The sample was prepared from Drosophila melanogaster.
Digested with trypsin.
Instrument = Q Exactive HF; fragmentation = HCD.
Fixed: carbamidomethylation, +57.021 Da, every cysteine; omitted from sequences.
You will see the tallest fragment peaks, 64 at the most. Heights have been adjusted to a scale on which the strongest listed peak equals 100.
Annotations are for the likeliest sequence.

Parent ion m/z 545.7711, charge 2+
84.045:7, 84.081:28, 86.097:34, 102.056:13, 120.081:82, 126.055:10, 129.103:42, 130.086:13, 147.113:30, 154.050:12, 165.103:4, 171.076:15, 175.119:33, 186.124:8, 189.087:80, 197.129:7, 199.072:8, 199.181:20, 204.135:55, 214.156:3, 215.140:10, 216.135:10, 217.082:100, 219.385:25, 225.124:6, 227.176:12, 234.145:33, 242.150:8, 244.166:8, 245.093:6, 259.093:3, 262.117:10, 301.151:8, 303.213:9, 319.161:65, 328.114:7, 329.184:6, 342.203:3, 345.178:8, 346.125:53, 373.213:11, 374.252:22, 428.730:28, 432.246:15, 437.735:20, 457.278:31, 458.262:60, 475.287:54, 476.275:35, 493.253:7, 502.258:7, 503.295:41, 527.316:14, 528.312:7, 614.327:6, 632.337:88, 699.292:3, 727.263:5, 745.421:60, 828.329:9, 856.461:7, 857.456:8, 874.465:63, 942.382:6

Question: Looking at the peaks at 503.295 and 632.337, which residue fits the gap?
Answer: The gap amounts to 129.042; the matching residue is glutamate (E) at residue mass 129.043.

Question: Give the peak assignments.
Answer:
y1+ +R 175.12
y2+ +K 303.21
y3+ +A 374.25
y4+ +E 503.30
y5+ +E 632.34
y6+ +L 745.42
y6++ 373.21
y7+ +E 874.47
y7++ 437.74
y8++ +E 502.26
b2+ +SE 217.08
b3+ +E 346.13
y5-H2O+ 614.33
y7-H2O+ 856.46
y7-H2O++ 428.73
y8-H2O++ 493.25
b2-H2O+ 199.07
b3-H2O+ 328.11
a2+ 189.09
int(EE) 259.09
int(EAK) 329.18
imm(E-H2O) 84.05
imm(K-NH3) 84.08
imm(L/I) 86.10
imm(E) 102.06

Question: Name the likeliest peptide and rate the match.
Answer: SEELEEAKR
Est. probability: 99%
Could also be: none

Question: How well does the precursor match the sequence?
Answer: Theoretical m/z = 545.7724, thus error = -2.4 ppm.

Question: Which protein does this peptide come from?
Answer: Myosin heavy chain, muscle (Mhc, P05661), residues 1382 to 1390 (not unique: other genes encoding it, 1).